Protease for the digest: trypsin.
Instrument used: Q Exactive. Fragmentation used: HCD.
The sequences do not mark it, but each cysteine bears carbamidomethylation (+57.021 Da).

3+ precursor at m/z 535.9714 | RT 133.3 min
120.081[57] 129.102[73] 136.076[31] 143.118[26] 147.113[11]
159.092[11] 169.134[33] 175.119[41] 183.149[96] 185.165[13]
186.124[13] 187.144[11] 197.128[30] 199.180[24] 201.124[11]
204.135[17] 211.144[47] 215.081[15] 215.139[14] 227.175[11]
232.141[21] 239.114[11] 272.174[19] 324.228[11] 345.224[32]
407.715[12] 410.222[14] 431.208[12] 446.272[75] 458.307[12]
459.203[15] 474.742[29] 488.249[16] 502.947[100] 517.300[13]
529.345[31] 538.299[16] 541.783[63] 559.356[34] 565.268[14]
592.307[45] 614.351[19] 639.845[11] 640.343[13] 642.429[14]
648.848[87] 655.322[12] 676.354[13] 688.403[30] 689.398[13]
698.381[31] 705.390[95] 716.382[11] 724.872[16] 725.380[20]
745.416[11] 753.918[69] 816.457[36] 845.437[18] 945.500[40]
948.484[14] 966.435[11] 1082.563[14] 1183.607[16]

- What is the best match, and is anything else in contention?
  VPLLTHEQEITLGR - confident, 99%

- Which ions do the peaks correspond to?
  a2 at 169.134 | y1 at 175.119 | int. PL-CO at 183.149 | int. LT-CO at 187.144 | b2 at 197.128 | int. LL-CO at 199.180 | int. PL at 211.144 | int. LT at 215.139 | int. LL at 227.175 | y2 at 232.141 | int. TH at 239.114 | int. PLL at 324.228 | y3 at 345.224 | y4 at 446.272 | y13+++ at 502.947 | y9++ at 541.783 | y5 at 559.356 | y10++ at 592.307 | y11-H2O++ at 639.845 | y11-H2O++ M+1 at 640.343 | y11++ at 648.848 | y6 at 688.403 | y12++ at 705.390 | y13++ at 753.918 | y7 at 816.457 | y8 at 945.500 | y9 at 1082.563 | y10 at 1183.607